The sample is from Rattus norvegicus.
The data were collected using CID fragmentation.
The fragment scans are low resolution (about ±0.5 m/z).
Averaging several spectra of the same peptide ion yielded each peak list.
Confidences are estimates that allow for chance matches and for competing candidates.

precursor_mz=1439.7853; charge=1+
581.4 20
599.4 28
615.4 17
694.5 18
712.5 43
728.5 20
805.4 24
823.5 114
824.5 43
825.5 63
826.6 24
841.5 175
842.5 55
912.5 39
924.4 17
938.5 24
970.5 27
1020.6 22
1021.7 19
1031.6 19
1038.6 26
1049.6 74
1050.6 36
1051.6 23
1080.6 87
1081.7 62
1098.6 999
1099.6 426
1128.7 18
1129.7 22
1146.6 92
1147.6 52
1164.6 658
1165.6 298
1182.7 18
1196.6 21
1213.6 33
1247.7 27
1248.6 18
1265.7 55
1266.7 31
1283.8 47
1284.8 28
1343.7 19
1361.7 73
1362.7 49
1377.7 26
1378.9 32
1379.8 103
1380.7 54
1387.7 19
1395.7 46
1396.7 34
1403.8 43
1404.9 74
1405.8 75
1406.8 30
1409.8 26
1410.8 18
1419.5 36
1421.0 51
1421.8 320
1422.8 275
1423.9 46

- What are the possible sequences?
    LIDKEIISHDTR: 99%

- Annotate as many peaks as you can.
  841.5 is y7 | 1098.6 is y9 | 1164.6 is b10 | 823.5 is y7-18 | 1080.6 is y9-18 | 1146.6 is b10-18 | 1247.7 is b11-18 | 1421.8 is parent-18 | 824.5 is y7-18 iso1 | 842.5 is y7 iso1 | 1081.7 is y9-18 iso1 | 1099.6 is y9 iso1 | 1147.6 is b10-18 iso1 | 1165.6 is b10 iso1 | 1248.6 is b11-18 iso1

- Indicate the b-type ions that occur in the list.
  b10.